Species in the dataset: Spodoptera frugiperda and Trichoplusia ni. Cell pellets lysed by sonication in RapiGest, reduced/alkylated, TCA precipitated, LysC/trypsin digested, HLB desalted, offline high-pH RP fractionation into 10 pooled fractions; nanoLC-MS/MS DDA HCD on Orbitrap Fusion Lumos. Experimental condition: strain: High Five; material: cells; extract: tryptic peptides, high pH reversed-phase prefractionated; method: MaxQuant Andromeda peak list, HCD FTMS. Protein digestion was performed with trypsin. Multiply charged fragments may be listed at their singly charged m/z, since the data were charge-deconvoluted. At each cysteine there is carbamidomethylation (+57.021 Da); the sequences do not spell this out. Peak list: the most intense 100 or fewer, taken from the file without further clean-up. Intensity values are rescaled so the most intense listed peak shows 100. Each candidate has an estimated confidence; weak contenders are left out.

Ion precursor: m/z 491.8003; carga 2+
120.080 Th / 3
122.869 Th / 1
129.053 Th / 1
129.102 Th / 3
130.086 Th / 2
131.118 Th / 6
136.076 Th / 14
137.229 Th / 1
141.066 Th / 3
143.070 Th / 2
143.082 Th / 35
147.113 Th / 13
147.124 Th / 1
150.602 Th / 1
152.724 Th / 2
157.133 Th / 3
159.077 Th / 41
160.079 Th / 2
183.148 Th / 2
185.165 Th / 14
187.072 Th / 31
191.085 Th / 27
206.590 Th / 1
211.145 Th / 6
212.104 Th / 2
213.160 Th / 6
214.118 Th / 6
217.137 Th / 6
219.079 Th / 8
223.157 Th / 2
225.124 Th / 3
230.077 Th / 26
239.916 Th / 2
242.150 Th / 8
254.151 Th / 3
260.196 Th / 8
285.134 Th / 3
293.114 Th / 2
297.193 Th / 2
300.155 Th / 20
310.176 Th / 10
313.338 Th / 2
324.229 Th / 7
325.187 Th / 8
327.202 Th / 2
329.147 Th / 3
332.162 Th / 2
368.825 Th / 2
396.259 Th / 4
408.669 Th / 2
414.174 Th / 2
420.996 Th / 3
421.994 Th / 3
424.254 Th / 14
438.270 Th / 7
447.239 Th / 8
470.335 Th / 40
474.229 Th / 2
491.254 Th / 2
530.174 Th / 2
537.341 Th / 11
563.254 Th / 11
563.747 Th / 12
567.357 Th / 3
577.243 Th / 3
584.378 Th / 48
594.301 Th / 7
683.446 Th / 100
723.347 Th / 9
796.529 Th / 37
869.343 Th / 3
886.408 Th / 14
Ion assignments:
683.446: y6
584.378: y5
159.077: a2
470.335: y4
796.529: y7
187.072: b2
300.155: b3
424.254: int. IVNP
185.165: int. IV-CO
147.113: y1
325.187: int. NPL
260.196: y2
438.270: int. NPLI
324.229: int. PLI
211.145: int. PL
213.160: int. IV
214.118: int. VN
567.357: y5-NH3
129.102: y1-H2O
327.202: int. IVN
183.148: int. PL-CO
212.104: int. NP
130.086: y1-NH3
160.079: a2 isotope
Putative peptide: DAIVNPLIK
Assignment confidence: 0.99
Lower-ranked matches: n/a
Mods: none; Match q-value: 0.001; Protein's organism: Trichoplusia ni; Observed mass: 981.586 Da